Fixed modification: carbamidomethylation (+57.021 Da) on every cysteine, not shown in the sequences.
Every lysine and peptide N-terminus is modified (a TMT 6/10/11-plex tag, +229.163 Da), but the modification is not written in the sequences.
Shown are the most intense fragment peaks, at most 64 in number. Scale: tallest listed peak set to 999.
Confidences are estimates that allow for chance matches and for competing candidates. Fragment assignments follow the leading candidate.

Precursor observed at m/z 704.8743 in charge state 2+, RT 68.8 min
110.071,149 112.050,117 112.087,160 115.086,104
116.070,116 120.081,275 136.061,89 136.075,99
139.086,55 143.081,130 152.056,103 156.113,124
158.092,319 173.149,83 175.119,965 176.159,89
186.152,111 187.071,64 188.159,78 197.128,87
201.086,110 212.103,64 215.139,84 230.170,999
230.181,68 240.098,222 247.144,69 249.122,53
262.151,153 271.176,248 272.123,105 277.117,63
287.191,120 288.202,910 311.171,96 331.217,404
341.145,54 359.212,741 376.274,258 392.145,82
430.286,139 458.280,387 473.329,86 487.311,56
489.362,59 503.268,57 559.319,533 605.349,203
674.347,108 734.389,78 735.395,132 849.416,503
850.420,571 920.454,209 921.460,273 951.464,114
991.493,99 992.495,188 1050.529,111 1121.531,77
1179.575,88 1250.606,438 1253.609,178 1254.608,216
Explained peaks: no assignments
Sequence: unknown

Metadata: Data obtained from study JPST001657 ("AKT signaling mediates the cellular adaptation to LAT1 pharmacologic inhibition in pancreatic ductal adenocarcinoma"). The sample was sourced from Homo sapiens. Digest: trypsin. Data acquired on Q Exactive.